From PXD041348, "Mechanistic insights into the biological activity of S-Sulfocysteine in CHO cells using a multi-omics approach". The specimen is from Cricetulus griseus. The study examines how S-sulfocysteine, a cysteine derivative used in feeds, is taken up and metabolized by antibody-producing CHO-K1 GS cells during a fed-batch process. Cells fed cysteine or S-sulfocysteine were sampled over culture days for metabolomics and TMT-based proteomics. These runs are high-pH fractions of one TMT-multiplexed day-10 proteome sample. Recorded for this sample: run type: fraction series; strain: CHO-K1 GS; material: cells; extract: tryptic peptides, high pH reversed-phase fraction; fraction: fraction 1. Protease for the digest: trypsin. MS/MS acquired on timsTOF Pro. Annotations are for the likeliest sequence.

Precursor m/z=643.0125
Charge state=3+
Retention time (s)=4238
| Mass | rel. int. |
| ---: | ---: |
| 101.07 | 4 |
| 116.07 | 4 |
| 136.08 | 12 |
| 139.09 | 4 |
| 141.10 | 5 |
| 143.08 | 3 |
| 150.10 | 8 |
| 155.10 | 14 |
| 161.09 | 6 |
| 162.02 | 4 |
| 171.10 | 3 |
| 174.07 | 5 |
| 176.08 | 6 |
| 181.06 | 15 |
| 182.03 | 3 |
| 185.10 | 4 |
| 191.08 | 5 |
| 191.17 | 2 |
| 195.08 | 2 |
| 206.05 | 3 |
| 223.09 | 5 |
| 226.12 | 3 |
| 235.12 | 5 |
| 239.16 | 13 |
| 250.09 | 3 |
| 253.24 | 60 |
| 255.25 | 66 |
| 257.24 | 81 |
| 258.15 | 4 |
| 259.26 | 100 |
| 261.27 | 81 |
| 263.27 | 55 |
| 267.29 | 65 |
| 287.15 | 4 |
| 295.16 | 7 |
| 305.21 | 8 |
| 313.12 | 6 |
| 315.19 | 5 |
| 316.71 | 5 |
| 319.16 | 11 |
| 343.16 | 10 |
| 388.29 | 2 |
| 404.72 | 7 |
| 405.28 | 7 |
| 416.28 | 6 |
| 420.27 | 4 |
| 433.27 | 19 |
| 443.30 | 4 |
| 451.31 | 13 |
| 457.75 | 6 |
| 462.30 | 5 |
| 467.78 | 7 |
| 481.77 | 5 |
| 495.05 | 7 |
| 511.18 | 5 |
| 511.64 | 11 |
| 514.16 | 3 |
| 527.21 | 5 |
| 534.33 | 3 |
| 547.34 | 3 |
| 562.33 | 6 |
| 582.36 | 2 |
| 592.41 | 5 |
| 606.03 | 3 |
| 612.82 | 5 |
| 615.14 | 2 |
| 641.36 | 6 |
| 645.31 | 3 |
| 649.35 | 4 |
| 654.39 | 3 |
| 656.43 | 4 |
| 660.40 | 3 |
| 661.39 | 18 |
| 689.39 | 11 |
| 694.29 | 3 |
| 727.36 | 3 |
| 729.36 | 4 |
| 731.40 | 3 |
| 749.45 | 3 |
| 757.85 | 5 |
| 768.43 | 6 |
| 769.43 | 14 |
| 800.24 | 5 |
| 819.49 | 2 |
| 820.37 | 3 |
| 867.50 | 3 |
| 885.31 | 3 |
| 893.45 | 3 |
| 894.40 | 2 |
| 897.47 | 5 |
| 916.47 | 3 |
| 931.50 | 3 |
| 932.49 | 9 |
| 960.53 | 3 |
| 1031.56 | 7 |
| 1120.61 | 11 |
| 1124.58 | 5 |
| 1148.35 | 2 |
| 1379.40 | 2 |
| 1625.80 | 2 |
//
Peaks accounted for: 582.36 (y2), 768.43 (y4), 897.47 (y5), 433.27 (b1), 689.39 (b3), 931.50 (b5), 405.28 (a1), 661.39 (a3)
Top hit: [+304.2071]-QQQQNVEDAMK[+304.2071]
Confidence: fairly confident, 90%
PTMs: a TMTpro tag on the N-terminus and a TMTpro tag on K11 | Formula: C68[13C]14H137N19[15N]4O27S | Precursor mass error: +1.6 ppm | Matched intensity: 7% | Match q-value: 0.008 | Measured neutral mass: 1926.016 Da | Stretches of unproven order: Q4-N5, D8-A9, M10-K11